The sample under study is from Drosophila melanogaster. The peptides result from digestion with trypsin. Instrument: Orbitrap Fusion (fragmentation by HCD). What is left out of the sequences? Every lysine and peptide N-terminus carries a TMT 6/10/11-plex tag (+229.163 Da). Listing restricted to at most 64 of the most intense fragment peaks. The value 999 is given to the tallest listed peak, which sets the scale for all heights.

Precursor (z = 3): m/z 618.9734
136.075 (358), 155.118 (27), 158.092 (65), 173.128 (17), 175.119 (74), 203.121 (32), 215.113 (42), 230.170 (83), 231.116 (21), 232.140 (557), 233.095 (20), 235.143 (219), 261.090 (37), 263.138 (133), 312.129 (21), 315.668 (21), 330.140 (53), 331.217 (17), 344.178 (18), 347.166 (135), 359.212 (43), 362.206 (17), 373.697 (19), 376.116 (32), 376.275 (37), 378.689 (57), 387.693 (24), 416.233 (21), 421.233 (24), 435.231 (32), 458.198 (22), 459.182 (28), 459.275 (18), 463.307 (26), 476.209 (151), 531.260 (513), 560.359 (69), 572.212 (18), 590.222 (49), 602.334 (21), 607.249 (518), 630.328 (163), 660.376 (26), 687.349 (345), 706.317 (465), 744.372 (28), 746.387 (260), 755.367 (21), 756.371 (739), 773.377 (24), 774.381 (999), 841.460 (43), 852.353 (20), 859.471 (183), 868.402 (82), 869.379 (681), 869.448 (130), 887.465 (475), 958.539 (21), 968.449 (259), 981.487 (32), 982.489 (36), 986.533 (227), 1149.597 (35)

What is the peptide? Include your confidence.
1) EGDVGSIVYVMEDGR (0.99)

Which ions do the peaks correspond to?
{"imm(Y)": 136.075, "y1-NH3": 158.092, "y1": 175.119, "internal VM-CO": 203.121, "y2-NH3": 215.113, "cleaved tag": 230.170, "internal VM": 231.116, "y2": 232.140, "internal ME-CO": 233.095, "internal VY-CO": 235.143, "internal ME": 261.090, "internal VY": 263.138, "y3-NH3": 330.140, "a1": 331.217, "y3": 347.166, "b1": 359.212, "internal VYV": 362.206, "internal MED": 376.116, "b2": 416.233, "y4-H2O": 458.198, "y4-NH3": 459.182, "y4": 476.209, "b3": 531.260, "y5-NH3": 590.222, "a4": 602.334, "y5": 607.249, "b4": 630.328, "b5": 687.349, "y6": 706.317, "a6": 746.387, "b6-H2O": 756.371, "b6": 774.381, "y7-NH3": 852.353, "a7": 859.471, "y7": 869.379, "b7-H2O": 869.448, "b7": 887.465, "a8": 958.539, "y8": 968.449, "b8": 986.533, "b9": 1149.597}